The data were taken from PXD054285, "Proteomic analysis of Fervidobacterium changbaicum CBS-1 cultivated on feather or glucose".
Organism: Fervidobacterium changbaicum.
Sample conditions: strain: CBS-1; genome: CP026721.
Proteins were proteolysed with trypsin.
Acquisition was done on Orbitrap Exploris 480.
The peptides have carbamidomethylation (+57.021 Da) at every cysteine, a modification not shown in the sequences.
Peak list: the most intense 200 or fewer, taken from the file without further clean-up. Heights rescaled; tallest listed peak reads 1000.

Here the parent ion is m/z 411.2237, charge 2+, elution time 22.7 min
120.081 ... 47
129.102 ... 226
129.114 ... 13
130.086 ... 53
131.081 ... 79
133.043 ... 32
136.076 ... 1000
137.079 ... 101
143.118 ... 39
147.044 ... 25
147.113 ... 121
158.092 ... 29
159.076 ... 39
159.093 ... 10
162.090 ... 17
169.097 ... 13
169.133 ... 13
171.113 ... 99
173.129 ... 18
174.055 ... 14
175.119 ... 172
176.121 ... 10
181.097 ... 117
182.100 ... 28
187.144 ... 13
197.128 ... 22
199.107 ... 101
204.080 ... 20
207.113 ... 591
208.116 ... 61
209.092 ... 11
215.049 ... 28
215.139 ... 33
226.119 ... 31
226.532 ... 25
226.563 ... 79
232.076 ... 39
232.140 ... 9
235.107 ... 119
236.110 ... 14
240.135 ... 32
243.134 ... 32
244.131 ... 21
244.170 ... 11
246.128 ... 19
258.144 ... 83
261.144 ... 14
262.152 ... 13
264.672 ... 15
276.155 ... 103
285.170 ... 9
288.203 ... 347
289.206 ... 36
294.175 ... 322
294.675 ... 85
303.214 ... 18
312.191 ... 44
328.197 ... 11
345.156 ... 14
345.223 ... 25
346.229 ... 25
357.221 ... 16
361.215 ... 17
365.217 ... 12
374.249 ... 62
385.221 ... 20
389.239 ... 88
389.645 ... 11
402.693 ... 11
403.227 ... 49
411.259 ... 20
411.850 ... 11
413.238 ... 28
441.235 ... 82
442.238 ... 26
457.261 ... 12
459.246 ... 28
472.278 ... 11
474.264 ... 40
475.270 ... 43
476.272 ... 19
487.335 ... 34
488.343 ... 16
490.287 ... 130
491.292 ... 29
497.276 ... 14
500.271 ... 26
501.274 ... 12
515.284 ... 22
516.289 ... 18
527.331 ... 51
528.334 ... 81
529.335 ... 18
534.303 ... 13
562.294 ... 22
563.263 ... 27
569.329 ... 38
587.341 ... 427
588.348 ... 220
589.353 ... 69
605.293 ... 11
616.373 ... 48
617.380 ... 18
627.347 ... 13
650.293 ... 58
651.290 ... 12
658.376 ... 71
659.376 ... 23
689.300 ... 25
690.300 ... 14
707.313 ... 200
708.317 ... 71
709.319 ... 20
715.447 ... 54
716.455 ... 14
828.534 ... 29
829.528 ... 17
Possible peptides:
- YAPTIEK (99%)
Theoretical neutral mass: 820.4331 Da
Mass error: -0.3 ppm
Backbone bonds with an ion: 6 of 6
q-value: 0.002
Species: Fervidobacterium changbaicum
Neutral mass: 820.433 Da
Order not fixed by the main ion series: none
Peaks accounted for:
| m/z | ion |
|---|---|
| 136.08 | imm. Y |
| 207.11 | a2 |
| 587.34 | y5 |
| 294.18 | y5++ |
| 129.10 | y1-H2O |
| 588.35 | y5 isotope |
| 490.29 | y4 |
| 147.11 | y1 |
| 235.11 | b2 |
| 181.10 | int. PT-H2O |
| 276.16 | y2 |
| 199.11 | int. PT |
| 137.08 | imm. Y isotope |
| 171.11 | int. PT-CO |
| 389.24 | y3 |
| 294.68 | y5++ isotope |
| 258.14 | y2-H2O |
| 441.24 | int. PTIE |
| 658.38 | y6 |
| 589.35 | y5 2nd isotope |
| 208.12 | a2 isotope |
| 130.09 | y1-NH3 |
| 312.19 | int. PTI |
| 569.33 | y5-H2O |
| 215.14 | int. TI |
| 243.13 | int. IE |
| 491.29 | y4 isotope |
| 182.10 | int. PT-H2O isotope |
| 442.24 | int. PTIE isotope |
| 659.38 | y6 isotope |
| 197.13 | int. TI-H2O |
| 236.11 | b2 isotope |
| 187.14 | int. TI-CO |
| 169.10 | int. AP |
| 472.28 | y4-H2O |
| 285.17 | y5-H2O++ |